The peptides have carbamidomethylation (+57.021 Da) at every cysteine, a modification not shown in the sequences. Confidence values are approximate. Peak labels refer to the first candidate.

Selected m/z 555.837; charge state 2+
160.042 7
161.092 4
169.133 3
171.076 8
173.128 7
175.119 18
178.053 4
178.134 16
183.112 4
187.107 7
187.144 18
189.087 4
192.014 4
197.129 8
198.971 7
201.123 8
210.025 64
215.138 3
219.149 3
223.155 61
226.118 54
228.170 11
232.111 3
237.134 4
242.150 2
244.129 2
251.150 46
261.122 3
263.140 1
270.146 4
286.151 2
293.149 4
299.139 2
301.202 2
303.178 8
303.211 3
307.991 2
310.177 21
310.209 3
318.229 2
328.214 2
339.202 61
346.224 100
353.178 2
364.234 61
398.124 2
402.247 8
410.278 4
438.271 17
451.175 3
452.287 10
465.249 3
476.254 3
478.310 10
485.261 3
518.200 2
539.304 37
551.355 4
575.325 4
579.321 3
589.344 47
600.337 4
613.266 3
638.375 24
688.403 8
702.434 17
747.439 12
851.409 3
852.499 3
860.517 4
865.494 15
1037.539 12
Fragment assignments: {"310.177": "y2 +KY", "747.439": "y6", "860.517": "y7 +I", "251.150": "b2 +HI", "364.234": "b3 +I", "589.344": "b5 +PQ", "702.434": "b6 +I", "293.149": "y2-17", "346.224": "b3-18", "223.155": "a2", "339.202": "int IPQ", "438.271": "int PQIV", "452.287": "int IIPQ"}
Interpretation: HIIPQIVKY - 95%
Theoretical neutral mass: 1109.6597 Da; Explained intensity: 49%; Cleavages seen: 5 of 8; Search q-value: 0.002; Cleavage: one end was not made by the enzyme; Stretches of unproven order: H1-I2, P4-Q5, K8-Y9

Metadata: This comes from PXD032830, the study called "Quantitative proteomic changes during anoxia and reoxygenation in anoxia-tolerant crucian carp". Sample conditions: organism: Carassius carassius. Peptides were generated by digestion with trypsin. Instrument for these spectra: Q Exactive.